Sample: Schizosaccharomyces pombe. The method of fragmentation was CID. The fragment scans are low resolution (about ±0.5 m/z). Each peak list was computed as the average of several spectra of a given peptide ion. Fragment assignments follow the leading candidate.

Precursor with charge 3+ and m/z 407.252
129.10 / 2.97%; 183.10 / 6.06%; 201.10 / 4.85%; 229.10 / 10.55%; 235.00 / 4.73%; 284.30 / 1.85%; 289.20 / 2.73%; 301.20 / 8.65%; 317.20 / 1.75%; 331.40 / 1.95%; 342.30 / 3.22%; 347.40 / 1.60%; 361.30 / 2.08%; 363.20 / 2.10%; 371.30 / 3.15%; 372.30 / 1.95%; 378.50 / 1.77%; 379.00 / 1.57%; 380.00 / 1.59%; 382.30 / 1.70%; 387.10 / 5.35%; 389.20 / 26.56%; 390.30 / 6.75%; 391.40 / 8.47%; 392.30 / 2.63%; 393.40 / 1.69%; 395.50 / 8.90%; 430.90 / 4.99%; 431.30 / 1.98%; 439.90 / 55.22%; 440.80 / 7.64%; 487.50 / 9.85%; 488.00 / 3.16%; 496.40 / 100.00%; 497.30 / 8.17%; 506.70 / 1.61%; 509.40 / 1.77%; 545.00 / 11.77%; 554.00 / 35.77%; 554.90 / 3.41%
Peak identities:
| m/z | ion |
|---|---|
| 391.40 | y(7)^2 |
| 439.90 | y(8)^2 +P |
| 496.40 | y(9)^2 +L |
| 554.00 | y(10)^2 +D |
| 229.10 | b(2) +LD |
| 342.30 | b(3) +L |
| 395.50 | b(7)^2 |
| 129.10 | y(1)-18 |
| 487.50 | y(9)-18^2 |
| 545.00 | y(10)-18^2 |
| 201.10 | a(2) |
Best hit: LDLPTLHLLGK [almost certain]
PTMs: none | Elemental formula: C57H98N14O15 | Cleavages seen: 5 of 10 | From protein: Uncharacterized hydrolase C22A12.06c (SPAC22A12.06c, O13897) | Order not shown by the fragments: T5-H7, L8-K11